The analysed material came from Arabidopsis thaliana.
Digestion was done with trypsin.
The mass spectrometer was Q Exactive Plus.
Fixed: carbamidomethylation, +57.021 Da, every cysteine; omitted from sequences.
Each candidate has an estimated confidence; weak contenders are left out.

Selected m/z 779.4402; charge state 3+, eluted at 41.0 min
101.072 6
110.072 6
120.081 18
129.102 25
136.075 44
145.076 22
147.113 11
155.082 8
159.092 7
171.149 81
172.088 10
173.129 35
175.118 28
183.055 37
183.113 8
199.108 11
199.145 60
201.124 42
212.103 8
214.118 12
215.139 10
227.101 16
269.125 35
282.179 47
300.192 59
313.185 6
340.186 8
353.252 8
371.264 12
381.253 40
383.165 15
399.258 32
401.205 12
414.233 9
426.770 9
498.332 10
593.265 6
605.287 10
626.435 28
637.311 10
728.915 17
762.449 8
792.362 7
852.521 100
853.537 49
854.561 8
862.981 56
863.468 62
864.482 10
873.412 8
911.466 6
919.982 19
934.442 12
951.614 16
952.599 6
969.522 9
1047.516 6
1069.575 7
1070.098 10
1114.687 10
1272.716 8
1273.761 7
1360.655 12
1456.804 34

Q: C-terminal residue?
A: Residue: arginine (R).

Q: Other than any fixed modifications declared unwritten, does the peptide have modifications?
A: Modifications to report: none.

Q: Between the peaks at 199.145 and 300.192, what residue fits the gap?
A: Measured gap 101.047 versus residue mass 101.048: a match to threonine (T).

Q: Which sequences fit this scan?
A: VVTVVNPGNPSGTYVPEPLLKR (firm, 99%)

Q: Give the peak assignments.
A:
136.075  immonium Y
155.082  internal PG
171.149  a2
173.129  internal VT-CO
175.118  y1
183.113  internal VT-H2O
199.108  internal PE-CO
199.145  b2
201.124  internal VT
212.103  internal NP
214.118  internal VN
227.101  internal PE
269.125  internal NPG
282.179  b3-H2O
300.192  b3
313.185  internal VVN
340.186  internal EPL
371.264  a4
381.253  b4-H2O
383.165  internal NPGN
399.258  b4
414.233  internal TVVN
426.770  y7++
498.332  b5
626.435  y5
728.915  y13++
852.521  y7
862.981  y16++
863.468  b9-NH3
911.466  y17-NH3++
919.982  y17++
951.614  y8
969.522  y18++
1069.575  y20++
1272.716  y11
1456.804  y13

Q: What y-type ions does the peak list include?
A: y1, y5, y7, y8, y11, y13, y16, y17, y18 and y20.

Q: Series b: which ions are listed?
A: b2, b3, b4 and b5.

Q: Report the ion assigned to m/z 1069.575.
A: Ion y20++ is the peak at m/z 1069.575: the last 20 residues (TVVNPGNPSGTYVPEPLLKR), charge 2+.

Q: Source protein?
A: Aromatic aminotransferase ISS1 (ISS1, Q9C969), residues 168 to 189; the same sequence is also encoded elsewhere (other genes: 1).